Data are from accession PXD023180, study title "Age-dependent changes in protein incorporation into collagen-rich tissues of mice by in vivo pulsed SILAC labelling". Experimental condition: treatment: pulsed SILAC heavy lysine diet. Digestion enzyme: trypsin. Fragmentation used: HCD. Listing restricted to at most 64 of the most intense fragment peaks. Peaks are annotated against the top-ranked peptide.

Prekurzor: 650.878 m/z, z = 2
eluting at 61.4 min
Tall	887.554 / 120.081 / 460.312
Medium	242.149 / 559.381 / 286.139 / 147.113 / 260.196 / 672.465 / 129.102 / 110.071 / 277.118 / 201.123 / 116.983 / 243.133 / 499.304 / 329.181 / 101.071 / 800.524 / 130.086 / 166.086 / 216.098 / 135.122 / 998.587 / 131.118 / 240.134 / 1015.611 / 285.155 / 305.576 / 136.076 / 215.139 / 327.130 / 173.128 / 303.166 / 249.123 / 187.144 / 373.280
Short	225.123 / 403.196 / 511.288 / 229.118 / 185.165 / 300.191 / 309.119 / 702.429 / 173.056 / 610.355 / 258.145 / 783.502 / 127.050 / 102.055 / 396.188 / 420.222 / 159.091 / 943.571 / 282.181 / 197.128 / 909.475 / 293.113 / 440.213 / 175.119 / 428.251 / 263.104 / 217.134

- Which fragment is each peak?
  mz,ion
147.11,y1
260.20,y2
373.28,y3
460.31,y4
559.38,y5
672.47,y6
800.52,y7
887.55,y8
1015.61,y9
173.06,b2
286.14,b3
129.10,y1-18
130.09,y1-17
783.50,y7-17
998.59,y9-17
499.30,y9-18^2
396.19,b4-18
258.15,a3
282.18,internal IVS-18
300.19,internal IVS
329.18,internal LQS
428.25,internal SQIV
101.07,Q immonium

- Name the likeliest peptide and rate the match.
  GDLQSQIVSLLK
Confidence: firm

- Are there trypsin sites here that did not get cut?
  Zero missed sites.